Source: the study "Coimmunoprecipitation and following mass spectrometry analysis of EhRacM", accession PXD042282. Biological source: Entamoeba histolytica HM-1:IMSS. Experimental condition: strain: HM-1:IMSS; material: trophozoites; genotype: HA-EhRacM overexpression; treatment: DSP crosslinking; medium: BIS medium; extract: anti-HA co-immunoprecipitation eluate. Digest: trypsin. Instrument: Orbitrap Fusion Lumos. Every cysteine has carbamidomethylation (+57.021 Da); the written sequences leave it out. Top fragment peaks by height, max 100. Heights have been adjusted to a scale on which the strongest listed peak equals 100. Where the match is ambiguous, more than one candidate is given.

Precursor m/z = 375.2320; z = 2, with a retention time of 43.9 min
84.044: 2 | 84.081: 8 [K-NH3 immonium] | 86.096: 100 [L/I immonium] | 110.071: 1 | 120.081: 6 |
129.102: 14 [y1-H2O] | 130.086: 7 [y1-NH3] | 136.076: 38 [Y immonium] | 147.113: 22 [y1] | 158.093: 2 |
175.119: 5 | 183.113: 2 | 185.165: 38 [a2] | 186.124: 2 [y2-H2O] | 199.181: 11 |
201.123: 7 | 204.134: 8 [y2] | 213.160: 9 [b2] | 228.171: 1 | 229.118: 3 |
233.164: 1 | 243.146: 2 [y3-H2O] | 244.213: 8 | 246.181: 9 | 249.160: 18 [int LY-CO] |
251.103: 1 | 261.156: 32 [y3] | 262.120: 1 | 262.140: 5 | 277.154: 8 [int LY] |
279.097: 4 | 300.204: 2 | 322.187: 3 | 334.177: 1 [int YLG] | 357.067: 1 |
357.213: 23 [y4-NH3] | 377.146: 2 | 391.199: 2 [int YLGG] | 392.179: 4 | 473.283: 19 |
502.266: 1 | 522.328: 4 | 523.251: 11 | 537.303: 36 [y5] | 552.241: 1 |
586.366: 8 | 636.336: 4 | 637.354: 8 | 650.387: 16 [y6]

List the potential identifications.
* VLYLGGK (probable)